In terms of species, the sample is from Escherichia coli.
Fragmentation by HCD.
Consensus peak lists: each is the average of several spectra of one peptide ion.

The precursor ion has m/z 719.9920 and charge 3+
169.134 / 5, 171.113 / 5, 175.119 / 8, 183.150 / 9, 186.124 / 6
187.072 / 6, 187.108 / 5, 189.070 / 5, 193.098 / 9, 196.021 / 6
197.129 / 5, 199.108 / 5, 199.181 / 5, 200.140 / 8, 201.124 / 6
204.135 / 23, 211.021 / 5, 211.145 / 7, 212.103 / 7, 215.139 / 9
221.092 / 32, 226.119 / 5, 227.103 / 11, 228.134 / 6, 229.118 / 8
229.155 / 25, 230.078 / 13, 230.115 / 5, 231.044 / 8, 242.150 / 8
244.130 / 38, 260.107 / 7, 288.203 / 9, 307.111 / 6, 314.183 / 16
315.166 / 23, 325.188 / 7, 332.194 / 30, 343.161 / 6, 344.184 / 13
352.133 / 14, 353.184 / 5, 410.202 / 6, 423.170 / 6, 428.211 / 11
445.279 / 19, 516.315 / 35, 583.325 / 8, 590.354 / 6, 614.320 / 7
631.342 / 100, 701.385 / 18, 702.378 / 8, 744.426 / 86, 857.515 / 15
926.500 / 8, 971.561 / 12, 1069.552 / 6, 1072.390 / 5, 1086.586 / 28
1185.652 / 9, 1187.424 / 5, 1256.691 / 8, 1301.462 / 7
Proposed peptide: YGMAAC(gsh)AVDNLIDALQGK (almost certain)
Formula: C89H144N24O32S3
Backbone bonds with an ion: 14 of 17
Protein match: Glyoxylate/hydroxypyruvate reductase B (ghrB, P37666)
Residues: 295-312
Species: Escherichia coli
Stretches of unproven order: Y1-G2, A5-C6, G17-K18
Matched peaks:
169.134 / 5 <n/a>, 171.113 / 5 <AV internal>, 175.119 / 8 <n/a>, 183.150 / 9 <n/a>, 186.124 / 6 <y2-18>
187.072 / 6 <DA internal>, 187.108 / 5 <y2-17>, 189.070 / 5 <GM internal>, 193.098 / 9 <a2>, 196.021 / 6 <n/a>
197.129 / 5 <n/a>, 199.108 / 5 <n/a>, 199.181 / 5 <n/a>, 200.140 / 8 <NL-28 internal>, 201.124 / 6 <ID-28 internal>
204.135 / 23 <y2>, 211.021 / 5 <n/a>, 211.145 / 7 <n/a>, 212.103 / 7 <n/a>, 215.139 / 9 <n/a>
221.092 / 32 <b2>, 226.119 / 5 <n/a>, 227.103 / 11 <n/a>, 228.134 / 6 <NL internal>, 229.118 / 8 <ID internal>
229.155 / 25 <n/a>, 230.078 / 13 <DN internal>, 230.115 / 5 <n/a>, 231.044 / 8 <n/a>, 242.150 / 8 <LQ internal>
244.130 / 38 <n/a>, 260.107 / 7 <GMA internal>, 288.203 / 9 <n/a>, 307.111 / 6 <n/a>, 314.183 / 16 <y3-18>
315.166 / 23 <y3-17>, 325.188 / 7 <n/a>, 332.194 / 30 <y3>, 343.161 / 6 <DNL internal>, 344.184 / 13 <n/a>
352.133 / 14 <b3>, 353.184 / 5 <n/a>, 410.202 / 6 <n/a>, 423.170 / 6 <b4>, 428.211 / 11 <DALQ internal>
445.279 / 19 <y4>, 516.315 / 35 <y5>, 583.325 / 8 <n/a>, 590.354 / 6 <n/a>, 614.320 / 7 <y6-17>
631.342 / 100 <y6>, 701.385 / 18 <n/a>, 702.378 / 8 <n/a>, 744.426 / 86 <y7>, 857.515 / 15 <y8>
926.500 / 8 <n/a>, 971.561 / 12 <y9>, 1069.552 / 6 <y10-17>, 1072.390 / 5 <b8>, 1086.586 / 28 <y10>
1185.652 / 9 <y11>, 1187.424 / 5 <b9>, 1256.691 / 8 <y12>, 1301.462 / 7 <b10>